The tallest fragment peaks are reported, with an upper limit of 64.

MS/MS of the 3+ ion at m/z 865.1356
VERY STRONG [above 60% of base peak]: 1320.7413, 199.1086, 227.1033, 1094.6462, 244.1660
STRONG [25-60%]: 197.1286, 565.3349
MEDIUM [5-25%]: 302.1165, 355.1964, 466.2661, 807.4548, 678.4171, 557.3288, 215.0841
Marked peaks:
197.1286 → internal-PV
199.1086 → b2
227.1033 → internal-PE
244.1660 → y2
355.1964 → y3-H2O
466.2661 → b5
557.3288 → y5
565.3349 → b6
678.4171 → b7
807.4548 → b8
1094.6462 → y10
1320.7413 → y12
Interpretation: PTAPVVLESMTFPEPVIEVAIEPK
Match confidence: 90%
Elemental formula: C120H193N25O36S; Error: +3.4 ppm; Share of listed intensity explained: 93%; Backbone bonds with an ion: 9 of 23; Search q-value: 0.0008; Precursor neutral mass: 2592.385 Da; Termini: one end was not made by the enzyme; Residues the ladder does not order: P1-T2, A3-V5, S9-F12, P13-E14, P15-V19, A20-E22, P23-K24

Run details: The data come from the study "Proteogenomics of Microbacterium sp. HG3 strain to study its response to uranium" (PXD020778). Source species: Microbacterium sp. Recorded for this sample: strain: HG3. The digest was prepared with trypsin. Note that the instrument was Q Exactive HF.